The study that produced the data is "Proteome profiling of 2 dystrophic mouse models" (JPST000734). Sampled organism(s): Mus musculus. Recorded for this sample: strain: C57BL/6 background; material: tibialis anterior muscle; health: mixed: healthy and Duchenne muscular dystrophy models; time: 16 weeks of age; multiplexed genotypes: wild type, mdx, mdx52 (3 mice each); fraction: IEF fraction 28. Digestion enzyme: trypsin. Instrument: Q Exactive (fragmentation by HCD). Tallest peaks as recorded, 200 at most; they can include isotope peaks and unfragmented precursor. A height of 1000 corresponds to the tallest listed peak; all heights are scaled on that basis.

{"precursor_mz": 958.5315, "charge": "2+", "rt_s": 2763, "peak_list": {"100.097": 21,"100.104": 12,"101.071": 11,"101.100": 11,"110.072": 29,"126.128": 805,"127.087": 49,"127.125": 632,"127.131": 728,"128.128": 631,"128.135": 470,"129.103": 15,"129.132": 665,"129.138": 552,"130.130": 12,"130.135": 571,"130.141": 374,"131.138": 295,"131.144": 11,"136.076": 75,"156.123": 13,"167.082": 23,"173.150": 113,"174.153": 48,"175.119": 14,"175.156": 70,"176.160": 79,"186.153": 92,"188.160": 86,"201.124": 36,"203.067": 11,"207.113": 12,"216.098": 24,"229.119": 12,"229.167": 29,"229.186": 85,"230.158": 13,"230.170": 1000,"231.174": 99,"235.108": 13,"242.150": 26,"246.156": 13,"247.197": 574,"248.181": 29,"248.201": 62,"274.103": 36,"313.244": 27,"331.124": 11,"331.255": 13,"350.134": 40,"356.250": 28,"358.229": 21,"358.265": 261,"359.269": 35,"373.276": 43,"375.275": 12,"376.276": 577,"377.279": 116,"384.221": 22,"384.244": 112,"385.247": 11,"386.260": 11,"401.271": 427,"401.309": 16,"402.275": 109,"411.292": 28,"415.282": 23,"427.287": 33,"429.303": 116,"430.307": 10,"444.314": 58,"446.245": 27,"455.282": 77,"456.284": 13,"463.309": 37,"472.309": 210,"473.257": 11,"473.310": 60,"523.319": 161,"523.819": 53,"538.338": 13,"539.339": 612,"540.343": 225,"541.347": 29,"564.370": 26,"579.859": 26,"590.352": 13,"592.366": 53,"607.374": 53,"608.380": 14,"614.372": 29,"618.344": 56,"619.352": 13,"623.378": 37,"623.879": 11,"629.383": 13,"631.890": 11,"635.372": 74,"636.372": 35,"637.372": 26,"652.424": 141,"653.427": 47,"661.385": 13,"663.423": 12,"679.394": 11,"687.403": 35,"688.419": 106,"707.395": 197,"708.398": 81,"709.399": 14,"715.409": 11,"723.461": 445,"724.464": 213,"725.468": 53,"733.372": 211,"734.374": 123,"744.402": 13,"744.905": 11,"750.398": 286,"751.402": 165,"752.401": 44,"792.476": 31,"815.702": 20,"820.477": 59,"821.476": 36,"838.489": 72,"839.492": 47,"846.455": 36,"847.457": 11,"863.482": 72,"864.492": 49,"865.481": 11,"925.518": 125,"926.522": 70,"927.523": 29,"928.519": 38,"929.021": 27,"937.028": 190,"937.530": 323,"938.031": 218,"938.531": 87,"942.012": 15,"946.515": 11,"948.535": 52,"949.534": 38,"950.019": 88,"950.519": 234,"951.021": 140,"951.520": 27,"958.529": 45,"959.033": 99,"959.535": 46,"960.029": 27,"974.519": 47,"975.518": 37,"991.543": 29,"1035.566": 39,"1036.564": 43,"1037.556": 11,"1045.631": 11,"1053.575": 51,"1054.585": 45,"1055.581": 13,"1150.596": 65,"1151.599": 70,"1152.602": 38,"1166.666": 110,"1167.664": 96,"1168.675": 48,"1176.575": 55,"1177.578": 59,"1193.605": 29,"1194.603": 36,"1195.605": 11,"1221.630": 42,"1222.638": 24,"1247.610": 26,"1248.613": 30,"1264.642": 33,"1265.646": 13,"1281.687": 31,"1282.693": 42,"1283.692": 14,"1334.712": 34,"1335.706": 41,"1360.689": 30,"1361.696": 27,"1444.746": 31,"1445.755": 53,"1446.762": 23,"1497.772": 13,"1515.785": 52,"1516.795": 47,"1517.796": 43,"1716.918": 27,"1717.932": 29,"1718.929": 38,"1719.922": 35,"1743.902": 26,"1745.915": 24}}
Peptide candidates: {"K(tmt)AYDLQSDNLYK(tmt)": "85%", "(tmt)-KAYDLQSDNLYK(tmt)": "10%"}
Modifications: a TMT 6/10/11-plex tag on K1 and a TMT 6/10/11-plex tag on K12
Molecular formula: C81[13C]8H140N18[15N]2O26
Mass error: +1.4 ppm
Intensity explained: 57%
Cleavages seen: 10 of 11
Protein match: Nebulin (Neb, A0A571BF58)
Neutral mass: 1915.048 Da
Order taken from the database: K1-A2
Labelled peaks, assuming the first:
mz,ion
230.170,tag ion
126.128,reporter
127.131,reporter
129.132,reporter
127.125,reporter
128.128,reporter
539.339,y2
376.276,y1
130.135,reporter
129.138,reporter
128.135,reporter
130.141,reporter
131.138,reporter
358.265,y1-H2O
950.519,y6-H2O
540.343,y2 isotope
707.395,b4
652.424,y3
429.303,b2
377.279,y1 isotope
959.033,precursor^2 isotope
231.174,tag ion isotope
950.019,precursor-NH3^2
708.398,b4 isotope
136.076,Imm-Y
863.482,y5-H2O
1151.599,b8 isotope
1150.596,b8
820.477,b5
592.366,b3
948.535,b6
864.492,y5-H2O isotope
653.427,y3 isotope
959.535,precursor^2 2nd isotope
958.529,precursor^2
1036.564,b7 isotope
350.134,internal AYD
1035.566,b7
1152.602,b8 2nd isotope
949.534,b6 isotope
821.476,b5 isotope
359.269,y1-H2O isotope
1264.642,b9
1360.689,b10-NH3
1248.613,b9-NH3 isotope
541.347,y2 2nd isotope
411.292,b2-H2O
1361.696,b10-NH3 isotope
960.029,precursor^2 3rd isotope
951.520,y6-H2O isotope
1247.610,b9-NH3
564.370,a3
401.309,a2
709.399,b4 2nd isotope
1265.646,b9 isotope
130.130,reporter
679.394,a4
101.071,Imm-Q
331.124,internal QSD
131.144,reporter
430.307,b2 isotope